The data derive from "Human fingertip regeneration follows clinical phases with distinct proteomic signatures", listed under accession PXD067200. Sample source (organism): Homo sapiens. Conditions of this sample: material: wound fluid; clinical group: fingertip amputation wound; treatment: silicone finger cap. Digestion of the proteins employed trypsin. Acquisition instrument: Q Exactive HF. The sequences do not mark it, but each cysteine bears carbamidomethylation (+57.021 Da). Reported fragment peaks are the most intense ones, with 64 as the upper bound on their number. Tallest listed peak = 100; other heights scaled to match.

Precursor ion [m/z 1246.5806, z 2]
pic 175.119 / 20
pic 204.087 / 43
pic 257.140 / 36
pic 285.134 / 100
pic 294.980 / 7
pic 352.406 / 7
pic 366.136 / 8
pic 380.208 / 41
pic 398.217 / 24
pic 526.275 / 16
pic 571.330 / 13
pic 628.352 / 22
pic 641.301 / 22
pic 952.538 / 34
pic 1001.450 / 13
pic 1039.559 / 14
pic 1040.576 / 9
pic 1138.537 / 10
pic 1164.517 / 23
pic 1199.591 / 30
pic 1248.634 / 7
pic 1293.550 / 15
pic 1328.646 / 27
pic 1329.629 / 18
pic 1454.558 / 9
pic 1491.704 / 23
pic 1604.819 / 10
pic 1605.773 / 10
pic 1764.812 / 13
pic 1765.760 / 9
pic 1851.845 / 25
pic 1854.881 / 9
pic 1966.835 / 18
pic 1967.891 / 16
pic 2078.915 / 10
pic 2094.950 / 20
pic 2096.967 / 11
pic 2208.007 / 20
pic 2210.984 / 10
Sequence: HFIQDSCLYECSPNLGPWIR
Est. probability: 99%
Alternatives: n/a
Modifications: only the fixed ones
Explained intensity: 71%
Taxon: Homo sapiens
Observed mass: 2491.147 Da
Fragment annotation: y1 175.119, a2 257.140, b2 285.134, b3-H2O 380.208, b3 398.217, b4 526.275, y4 571.330, y5 628.352, b5 641.301, y8 952.538, b8 1001.450, y9 1039.559, b9 1164.517, y10 1199.591, b10 1293.550, y11 1328.646, y12 1491.704, y14 1764.812, y15 1851.845, y17 2094.950, y18 2208.007